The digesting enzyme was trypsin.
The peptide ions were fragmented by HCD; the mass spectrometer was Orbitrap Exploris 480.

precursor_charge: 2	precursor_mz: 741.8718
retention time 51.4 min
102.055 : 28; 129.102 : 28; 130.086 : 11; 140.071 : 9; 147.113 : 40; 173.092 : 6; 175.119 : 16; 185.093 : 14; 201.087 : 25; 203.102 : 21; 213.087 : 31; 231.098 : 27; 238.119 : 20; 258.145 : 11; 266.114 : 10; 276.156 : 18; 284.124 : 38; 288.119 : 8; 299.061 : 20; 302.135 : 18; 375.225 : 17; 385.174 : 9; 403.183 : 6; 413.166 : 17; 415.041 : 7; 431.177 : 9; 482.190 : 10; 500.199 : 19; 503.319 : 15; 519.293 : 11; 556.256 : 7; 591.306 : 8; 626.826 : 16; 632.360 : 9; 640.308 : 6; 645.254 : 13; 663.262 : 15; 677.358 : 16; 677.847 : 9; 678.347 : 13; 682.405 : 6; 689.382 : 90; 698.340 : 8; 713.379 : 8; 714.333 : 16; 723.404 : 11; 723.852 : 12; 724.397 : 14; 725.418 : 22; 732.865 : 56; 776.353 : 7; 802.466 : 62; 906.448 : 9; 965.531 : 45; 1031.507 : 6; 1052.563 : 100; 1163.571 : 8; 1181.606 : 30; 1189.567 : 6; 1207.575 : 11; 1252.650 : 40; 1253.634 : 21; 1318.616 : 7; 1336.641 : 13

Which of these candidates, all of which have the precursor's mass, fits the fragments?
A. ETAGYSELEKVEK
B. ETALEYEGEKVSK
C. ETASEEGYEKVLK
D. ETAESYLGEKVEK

(D)
Tally of matched b and y ions: 14 for A, 9 for B, 10 for C and 18 for D.

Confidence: near certain, 99%
Matched peaks:
102.055 a1
129.102 y1-H2O
130.086 y1-NH3
147.113 y1
173.092 int(TA)
201.087 int(AE)
203.102 a2
213.087 b2-H2O
231.098 b2
258.145 y2-H2O
276.156 y2
284.124 b3-H2O
288.119 int(AES)
302.135 b3
375.225 y3
403.183 a4
413.166 b4-H2O
431.177 b4
500.199 b5-H2O
503.319 y4
591.306 y10^2
626.826 y11^2
632.360 y5
663.262 b6-H2O
689.382 y6
732.865 precursor-H2O^2
776.353 b7-H2O
802.466 y7
965.531 y8
1052.563 y9
1181.606 y10
1189.567 b11-H2O
1207.575 b11
1252.650 y11
1318.616 b12-H2O
1336.641 b12